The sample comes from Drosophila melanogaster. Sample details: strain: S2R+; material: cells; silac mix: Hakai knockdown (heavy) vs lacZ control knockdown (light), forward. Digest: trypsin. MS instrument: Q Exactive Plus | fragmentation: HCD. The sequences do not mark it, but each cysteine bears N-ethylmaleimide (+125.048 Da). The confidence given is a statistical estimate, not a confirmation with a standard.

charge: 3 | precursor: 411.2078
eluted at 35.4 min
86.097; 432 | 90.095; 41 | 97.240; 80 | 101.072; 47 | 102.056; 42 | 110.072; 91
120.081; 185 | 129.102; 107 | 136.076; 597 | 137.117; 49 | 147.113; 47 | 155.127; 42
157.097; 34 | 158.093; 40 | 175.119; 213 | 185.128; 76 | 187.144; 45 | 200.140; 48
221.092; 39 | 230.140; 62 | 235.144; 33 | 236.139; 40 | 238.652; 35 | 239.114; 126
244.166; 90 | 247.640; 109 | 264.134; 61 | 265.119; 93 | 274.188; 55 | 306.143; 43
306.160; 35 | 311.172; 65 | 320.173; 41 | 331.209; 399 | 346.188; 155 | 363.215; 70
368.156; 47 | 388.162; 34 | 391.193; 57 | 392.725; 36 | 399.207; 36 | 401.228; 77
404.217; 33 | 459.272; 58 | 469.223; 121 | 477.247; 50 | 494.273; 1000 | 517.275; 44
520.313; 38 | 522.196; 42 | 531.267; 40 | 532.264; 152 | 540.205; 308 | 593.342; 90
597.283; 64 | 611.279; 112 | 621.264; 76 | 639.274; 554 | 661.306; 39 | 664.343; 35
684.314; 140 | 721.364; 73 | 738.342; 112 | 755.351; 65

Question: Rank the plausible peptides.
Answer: THEGDVVYGVR
Chance of being right: 0.99

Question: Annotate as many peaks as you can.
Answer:
- Imm-E, 102.06
- Imm-H, 110.07
- internal-GV-CO, 129.10
- Imm-Y, 136.08
- internal-GV, 157.10
- y1-NH3, 158.09
- y1, 175.12
- internal-YG, 221.09
- b2, 239.11
- y4^2, 247.64
- y2, 274.19
- y3, 331.21
- b3, 368.16
- y4-NH3, 477.25
- y4, 494.27
- b5-H2O, 522.20
- b5, 540.21
- y5, 593.34
- a6, 611.28
- b6-H2O, 621.26
- b6, 639.27
- b7, 738.34

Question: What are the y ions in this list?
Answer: y1, y2, y3, y4 and y5.